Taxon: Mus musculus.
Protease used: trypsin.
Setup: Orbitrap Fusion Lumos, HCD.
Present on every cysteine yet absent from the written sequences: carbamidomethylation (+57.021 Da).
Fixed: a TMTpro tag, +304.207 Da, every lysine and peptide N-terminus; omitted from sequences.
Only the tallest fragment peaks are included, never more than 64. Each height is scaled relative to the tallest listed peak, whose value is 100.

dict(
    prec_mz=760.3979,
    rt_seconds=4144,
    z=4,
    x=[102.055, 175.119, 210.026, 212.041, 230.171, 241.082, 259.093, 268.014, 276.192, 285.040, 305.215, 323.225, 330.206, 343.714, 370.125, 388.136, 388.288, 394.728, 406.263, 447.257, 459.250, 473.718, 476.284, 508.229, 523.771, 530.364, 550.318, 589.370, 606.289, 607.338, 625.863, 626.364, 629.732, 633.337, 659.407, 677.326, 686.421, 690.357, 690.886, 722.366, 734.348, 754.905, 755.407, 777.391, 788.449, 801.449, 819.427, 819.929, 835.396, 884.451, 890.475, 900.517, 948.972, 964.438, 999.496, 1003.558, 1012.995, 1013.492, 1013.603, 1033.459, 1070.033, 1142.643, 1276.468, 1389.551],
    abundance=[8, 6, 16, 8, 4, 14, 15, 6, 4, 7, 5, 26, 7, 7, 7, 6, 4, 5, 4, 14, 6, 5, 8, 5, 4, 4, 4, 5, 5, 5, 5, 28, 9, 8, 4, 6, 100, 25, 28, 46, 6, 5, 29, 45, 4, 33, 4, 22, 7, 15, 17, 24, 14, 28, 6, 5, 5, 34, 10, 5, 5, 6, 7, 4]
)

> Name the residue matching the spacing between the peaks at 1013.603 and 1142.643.
The difference is 129.040, which corresponds to glutamate (E), residue mass 129.043.

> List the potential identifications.
TGSGDPKEEEEEELVDPLTTVR (near certain)

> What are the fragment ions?
- immonium E, 102.055
- y1, 175.119
- int EE-18, 241.082
- int EE, 259.093
- cleaved tag, 305.215
- y6(2+), 343.714
- int EEE-18, 370.125
- int EEE, 388.136
- b1, 406.263
- y4, 476.284
- int PK, 530.364
- b3, 550.318
- y5, 589.370
- b4, 607.338
- b7(2+), 626.364
- int PKE, 659.407
- y6, 686.421
- b8(2+), 690.886
- b5, 722.366
- b9(2+), 755.407
- int PKEE, 788.449
- y7, 801.449
- b10(2+), 819.929
- b11(2+), 884.451
- y8, 900.517
- b12(2+), 948.972
- b13(2+), 1013.492
- y9, 1013.603
- b14(2+), 1070.033
- y10, 1142.643